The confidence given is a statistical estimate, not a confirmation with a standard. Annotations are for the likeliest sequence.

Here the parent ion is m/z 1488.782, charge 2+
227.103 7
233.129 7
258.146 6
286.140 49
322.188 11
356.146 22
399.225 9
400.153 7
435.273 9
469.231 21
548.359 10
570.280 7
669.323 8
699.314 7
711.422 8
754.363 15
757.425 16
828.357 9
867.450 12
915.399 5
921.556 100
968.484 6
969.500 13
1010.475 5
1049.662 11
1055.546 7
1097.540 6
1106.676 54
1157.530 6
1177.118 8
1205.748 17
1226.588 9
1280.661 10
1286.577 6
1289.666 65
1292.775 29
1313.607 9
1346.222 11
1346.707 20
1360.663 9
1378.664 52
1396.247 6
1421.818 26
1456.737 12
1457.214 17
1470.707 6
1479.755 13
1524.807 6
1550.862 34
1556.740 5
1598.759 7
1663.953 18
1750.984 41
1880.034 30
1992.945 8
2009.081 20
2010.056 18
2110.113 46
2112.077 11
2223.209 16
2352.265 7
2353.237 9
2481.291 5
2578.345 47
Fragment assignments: [(322.188, "y2"), (435.273, "y3"), (548.359, "y4"), (711.422, "y5"), (921.556, "y7"), (1049.662, "y8"), (1106.676, "y9"), (1205.748, "y10"), (1292.775, "y11"), (1421.818, "y12"), (1550.862, "y13"), (1663.953, "y14"), (1750.984, "y15"), (1880.034, "y16"), (2009.081, "y17"), (2110.113, "y18"), (1055.546, "y18++"), (2223.209, "y19"), (2352.265, "y20"), (2481.291, "y21"), (2578.345, "y22"), (1289.666, "y22++"), (1346.222, "y23++"), (286.140, "b3"), (399.225, "b4"), (754.363, "b7"), (867.450, "b8"), (968.484, "b9"), (1097.540, "b10"), (1226.588, "b11"), (1313.607, "b12"), (1280.661, "y22-H2O++"), (258.146, "a3"), (1479.755, "precursor-H2O++"), (227.103, "int. PE"), (356.146, "int. PEE"), (469.231, "int. LPEE"), (570.280, "int. PEEIT")]
Possible identities:
1. GEVLPEEITEESLEESVGKPLYLIFR | 99%
Calculated mass: 2975.5379 Da; Bond coverage: 21 of 25; Protein match: Integrator complex subunit 3 (INTS3, Q68E01); Protein's organism: Homo sapiens; Neutral mass: 2975.549 Da; Order not shown by the fragments: G1-V3, P20-L21, F25-R26

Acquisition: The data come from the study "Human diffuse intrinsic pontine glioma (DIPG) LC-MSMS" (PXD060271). The material is from Homo sapiens. Whole cell lysates pulled down with anti-Flag affinity gel; eluates run on SDS-PAGE, Coomassie-stained, all bands excised and in-gel digested; LC-MS/MS on Q Exactive HF; proteins searched against human UniProt at 1% FDR. Cleavage enzyme: trypsin. Instrument: Q Exactive HF, HCD.